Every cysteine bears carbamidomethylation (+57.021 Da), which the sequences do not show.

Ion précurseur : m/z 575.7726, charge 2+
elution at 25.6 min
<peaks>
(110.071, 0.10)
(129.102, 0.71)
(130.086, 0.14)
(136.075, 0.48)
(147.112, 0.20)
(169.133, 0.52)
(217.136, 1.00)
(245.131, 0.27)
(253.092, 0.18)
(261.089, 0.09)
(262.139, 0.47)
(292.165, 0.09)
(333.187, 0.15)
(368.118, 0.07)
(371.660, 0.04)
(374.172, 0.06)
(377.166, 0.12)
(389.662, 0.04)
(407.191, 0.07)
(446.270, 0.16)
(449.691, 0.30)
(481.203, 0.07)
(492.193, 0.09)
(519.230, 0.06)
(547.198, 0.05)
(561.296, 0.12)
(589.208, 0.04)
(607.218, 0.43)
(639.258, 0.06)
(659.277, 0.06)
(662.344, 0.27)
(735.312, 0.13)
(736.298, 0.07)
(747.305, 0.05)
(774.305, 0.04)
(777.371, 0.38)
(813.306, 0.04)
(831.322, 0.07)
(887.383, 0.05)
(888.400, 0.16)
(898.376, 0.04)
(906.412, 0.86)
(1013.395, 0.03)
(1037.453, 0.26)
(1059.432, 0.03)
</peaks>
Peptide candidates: {"IMEDTDITGR": "99%"}
Calculated monoisotopic mass: 1149.5336 Da | Backbone bonds with an ion: 7 of 9 | Stretches of unproven order: T8-R10
Annotated peaks: 217.136 a2+ | 906.412 y8+ | 777.371 y7+ | 662.344 y6+ | 245.131 b2+ | 1037.453 y9+ | 888.400 y8-H2O+ | 446.270 y4+ | 333.187 y3+ | 561.296 y5+ | 261.089 internal ME | 519.230 y9++ | 374.172 b3+

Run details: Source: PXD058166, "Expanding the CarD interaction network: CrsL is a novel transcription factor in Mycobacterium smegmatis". The sample was prepared from Mycolicibacterium smegmatis. Sample conditions: material: cells; genotype: wild type (untagged); time: stationary phase (24 h); medium: Middlebrook 7H9 with 0.2% glycerol and 0.05% Tween 80; extract: anti-FLAG immunoprecipitation eluate. Peptides were produced with trypsin as the protease. Mass spectrometer Orbitrap Fusion Lumos, fragmentation HCD.